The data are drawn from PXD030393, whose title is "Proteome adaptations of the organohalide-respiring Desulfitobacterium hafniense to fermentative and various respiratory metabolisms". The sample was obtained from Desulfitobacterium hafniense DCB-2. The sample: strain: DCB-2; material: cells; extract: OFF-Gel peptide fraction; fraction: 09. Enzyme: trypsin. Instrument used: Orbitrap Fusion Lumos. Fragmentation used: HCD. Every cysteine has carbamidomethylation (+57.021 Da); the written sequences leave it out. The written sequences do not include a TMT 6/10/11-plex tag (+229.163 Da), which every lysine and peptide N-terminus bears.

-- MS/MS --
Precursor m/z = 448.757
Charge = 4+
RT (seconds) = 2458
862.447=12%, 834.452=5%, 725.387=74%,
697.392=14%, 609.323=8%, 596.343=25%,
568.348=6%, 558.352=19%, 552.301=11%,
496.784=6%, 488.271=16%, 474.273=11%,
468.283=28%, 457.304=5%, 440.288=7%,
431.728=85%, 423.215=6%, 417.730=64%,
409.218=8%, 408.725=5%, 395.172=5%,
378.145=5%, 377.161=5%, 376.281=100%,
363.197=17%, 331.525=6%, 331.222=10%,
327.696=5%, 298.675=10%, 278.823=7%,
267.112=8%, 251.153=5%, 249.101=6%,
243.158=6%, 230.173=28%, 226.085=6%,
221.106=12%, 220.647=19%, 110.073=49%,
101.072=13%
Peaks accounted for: 101.07 -> Imm-Q, 110.07 -> Imm-H, 230.17 -> tag ion, 249.10 -> int EH-H2O, 251.15 -> int HL, 267.11 -> int EH, 298.68 -> b3 2+, 331.22 -> b1, 363.20 -> b4 2+, 376.28 -> y1, 377.16 -> int HQE-H2O, 395.17 -> int HQE, 423.22 -> b5-NH3 2+, 431.73 -> b5 2+, 440.29 -> a2, 468.28 -> b2, 488.27 -> b6 2+, 552.30 -> b7 2+, 558.35 -> y3-NH3, 568.35 -> a3, 596.34 -> b3, 609.32 -> b8 2+, 697.39 -> a4, 725.39 -> b4, 834.45 -> a5, 862.45 -> b5
Interpretation: THQEHLQNQAK, 0.99
PTMs: only the fixed ones
Explained intensity: 78%
Bond coverage: 9 of 10
From protein: Endolytic murein transglycosylase (mltG, B8FQB6)
Protein positions: 328-338
Order taken from the database: Q9-A10